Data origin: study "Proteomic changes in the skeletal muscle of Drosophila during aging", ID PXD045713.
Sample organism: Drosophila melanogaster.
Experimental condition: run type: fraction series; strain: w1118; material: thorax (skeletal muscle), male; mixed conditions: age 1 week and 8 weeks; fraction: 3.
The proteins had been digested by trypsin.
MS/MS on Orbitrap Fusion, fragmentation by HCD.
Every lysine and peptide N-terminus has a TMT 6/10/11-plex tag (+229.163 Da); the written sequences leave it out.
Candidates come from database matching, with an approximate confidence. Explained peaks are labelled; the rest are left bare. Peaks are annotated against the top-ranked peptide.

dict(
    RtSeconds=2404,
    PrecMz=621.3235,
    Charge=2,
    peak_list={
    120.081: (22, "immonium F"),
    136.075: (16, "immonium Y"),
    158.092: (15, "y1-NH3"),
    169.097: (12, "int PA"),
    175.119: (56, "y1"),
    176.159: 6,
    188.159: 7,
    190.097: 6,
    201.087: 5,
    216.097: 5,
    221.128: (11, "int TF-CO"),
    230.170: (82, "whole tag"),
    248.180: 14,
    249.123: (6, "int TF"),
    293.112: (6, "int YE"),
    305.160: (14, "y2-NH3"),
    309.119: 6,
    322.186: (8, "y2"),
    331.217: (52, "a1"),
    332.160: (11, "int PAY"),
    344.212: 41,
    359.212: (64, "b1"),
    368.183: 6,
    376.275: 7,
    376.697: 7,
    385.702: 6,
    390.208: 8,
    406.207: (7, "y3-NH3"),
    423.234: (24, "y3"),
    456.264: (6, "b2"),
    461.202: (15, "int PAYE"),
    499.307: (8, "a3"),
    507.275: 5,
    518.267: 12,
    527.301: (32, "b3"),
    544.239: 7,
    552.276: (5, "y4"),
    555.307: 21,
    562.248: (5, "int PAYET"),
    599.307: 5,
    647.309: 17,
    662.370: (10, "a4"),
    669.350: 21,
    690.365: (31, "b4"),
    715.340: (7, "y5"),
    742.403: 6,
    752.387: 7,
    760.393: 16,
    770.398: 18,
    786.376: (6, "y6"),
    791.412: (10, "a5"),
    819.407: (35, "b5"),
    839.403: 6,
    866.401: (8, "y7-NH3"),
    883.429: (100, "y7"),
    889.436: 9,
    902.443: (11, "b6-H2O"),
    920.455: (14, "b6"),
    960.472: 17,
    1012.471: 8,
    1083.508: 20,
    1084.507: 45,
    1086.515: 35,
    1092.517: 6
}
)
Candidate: EPAYETFR
Confidence: 0.99
Alternative assignments: -
Modifications: only the fixed ones
Molecular formula: C54[13C]4H85N12[15N]O17
Mass error: +2.7 ppm
Explained intensity: 64%
Backbone bonds with an ion: 7 of 7
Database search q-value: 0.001
Order taken from the database: none
Likely co-fragmented peptide: NPNNTMAEIEQSQR, 3+, precursor 620.97. Ions: 390.208 y3, 518.267 y4, 555.307 b3, 647.309 y5, 669.350 b4, 760.393 y6, 770.398 b5, 889.436 y7, 960.472 y8